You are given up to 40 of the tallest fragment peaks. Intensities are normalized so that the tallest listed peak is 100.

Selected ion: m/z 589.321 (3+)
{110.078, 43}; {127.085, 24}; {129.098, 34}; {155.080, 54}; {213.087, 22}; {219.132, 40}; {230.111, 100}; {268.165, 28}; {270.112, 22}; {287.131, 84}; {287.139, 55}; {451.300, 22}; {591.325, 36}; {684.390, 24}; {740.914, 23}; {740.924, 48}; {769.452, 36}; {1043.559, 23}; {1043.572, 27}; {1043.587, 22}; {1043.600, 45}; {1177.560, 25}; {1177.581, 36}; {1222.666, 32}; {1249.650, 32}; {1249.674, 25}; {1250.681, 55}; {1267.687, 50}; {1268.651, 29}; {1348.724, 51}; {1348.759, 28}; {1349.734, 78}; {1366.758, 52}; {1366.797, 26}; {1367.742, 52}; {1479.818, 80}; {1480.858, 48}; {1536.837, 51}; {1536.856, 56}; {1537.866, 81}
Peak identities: [(127.085, "int. PG-CO"), (155.080, "int. PG"), (213.087, "y2-NH3"), (230.111, "y2"), (268.165, "int. PGI"), (270.112, "y3-NH3"), (287.131, "y3"), (1043.587, "b10"), (1249.674, "b12-H2O"), (1250.681, "b12-NH3"), (1267.687, "b12"), (1348.724, "b13-H2O"), (1349.734, "b13-NH3"), (1366.758, "b13"), (1367.742, "b13 M+1"), (1479.818, "b14"), (1536.856, "b15"), (1537.866, "b15 M+1")]
Leading candidate: KPGIVYASLNHSVIGPN (confidence 90%)
Modified residues: none
Elemental formula: C80H128N22O23
Matched intensity: 55%
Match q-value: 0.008
Organism: Homo sapiens
Order not fixed by the main ion series: K1-N10, H11-S12, P16-N17

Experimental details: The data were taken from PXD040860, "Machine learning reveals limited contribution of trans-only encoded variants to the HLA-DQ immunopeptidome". Sampled organism(s): Homo sapiens. Protease treatment was omitted before the peptides were measured. Spectra were acquired on TripleTOF 5600.